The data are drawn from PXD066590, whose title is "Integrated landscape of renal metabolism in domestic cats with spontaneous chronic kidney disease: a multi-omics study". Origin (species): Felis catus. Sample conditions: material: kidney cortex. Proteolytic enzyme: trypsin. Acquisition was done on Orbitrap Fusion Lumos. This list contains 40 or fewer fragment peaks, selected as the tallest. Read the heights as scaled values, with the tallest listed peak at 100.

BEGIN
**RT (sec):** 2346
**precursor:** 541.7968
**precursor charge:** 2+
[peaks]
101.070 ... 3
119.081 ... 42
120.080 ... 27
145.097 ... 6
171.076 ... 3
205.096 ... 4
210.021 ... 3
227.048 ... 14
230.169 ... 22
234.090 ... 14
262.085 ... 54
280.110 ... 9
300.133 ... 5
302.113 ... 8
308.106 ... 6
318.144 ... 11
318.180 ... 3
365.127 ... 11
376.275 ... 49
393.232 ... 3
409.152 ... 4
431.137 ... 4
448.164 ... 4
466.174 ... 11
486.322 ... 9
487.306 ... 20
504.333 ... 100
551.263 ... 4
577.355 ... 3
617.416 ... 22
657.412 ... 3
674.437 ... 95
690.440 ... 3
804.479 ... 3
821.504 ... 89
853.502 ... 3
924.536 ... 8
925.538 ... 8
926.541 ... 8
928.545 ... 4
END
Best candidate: TC[Carbamidomethyl]FGIQK[TMT6plex] - 99%
PTMs: carbamidomethylation on C2 and a TMT 6/10/11-plex tag on K7; Chemical formula: C45[13C]4H80N11[15N]O13S; Error: -0.2 ppm; Backbone bonds with an ion: 5 of 6; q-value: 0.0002; Stretches of unproven order: T1-C2
What each peak is:
101.070  immonium Q
120.080  immonium F
205.096  int FG
230.169  intact tag
234.090  a2
262.085  b2
280.110  int C[Carbamidomethyl]F-CO
308.106  int C[Carbamidomethyl]F
318.180  int FGI
365.127  int C[Carbamidomethyl]FG
376.275  y1
409.152  b3
448.164  b4-H2O
466.174  b4
486.322  y2-H2O
487.306  y2-NH3
504.333  y2
617.416  y3
657.412  y4-NH3
674.437  y4
804.479  y5-NH3
821.504  y5